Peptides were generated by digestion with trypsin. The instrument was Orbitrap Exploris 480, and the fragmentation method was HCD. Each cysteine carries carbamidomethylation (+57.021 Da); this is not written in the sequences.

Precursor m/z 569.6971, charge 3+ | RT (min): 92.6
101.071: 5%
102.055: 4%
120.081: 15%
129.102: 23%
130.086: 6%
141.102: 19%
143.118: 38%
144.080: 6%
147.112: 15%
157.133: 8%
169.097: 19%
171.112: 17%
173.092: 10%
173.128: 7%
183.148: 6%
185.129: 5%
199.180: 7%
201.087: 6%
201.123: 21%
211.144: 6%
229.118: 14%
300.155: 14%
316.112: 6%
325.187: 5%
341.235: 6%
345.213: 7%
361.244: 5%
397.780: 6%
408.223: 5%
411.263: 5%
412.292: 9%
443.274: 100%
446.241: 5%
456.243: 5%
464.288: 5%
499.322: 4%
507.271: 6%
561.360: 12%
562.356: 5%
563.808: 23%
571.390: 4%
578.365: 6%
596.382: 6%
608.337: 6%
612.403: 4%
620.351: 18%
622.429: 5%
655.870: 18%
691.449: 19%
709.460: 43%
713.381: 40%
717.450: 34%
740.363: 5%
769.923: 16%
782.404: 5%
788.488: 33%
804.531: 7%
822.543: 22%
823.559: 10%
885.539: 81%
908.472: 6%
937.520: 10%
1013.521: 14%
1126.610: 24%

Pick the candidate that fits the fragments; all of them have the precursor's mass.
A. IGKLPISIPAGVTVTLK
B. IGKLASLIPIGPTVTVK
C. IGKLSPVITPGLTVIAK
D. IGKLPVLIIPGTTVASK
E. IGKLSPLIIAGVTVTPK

Best fit: A
Count the b and y ions that match: 12 for A, 3 for B, 5 for C, 3 for D and 10 for E.

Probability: 99%
Assignments:
129.102	y1-H2O
130.086	y1-NH3
141.102	b3-H2O++
143.118	a2
147.112	y1
169.097	int PA
171.112	b2
173.128	int IS-CO
183.148	int LP-CO
201.123	int IS
211.144	int LP
325.187	int PAGV
361.244	y3
411.263	int LPIS
412.292	b4
443.274	y9++
561.360	y5
622.429	b6
691.449	b7-H2O
709.460	b7
717.450	y7
788.488	y8
804.531	b8-H2O
822.543	b8
885.539	y9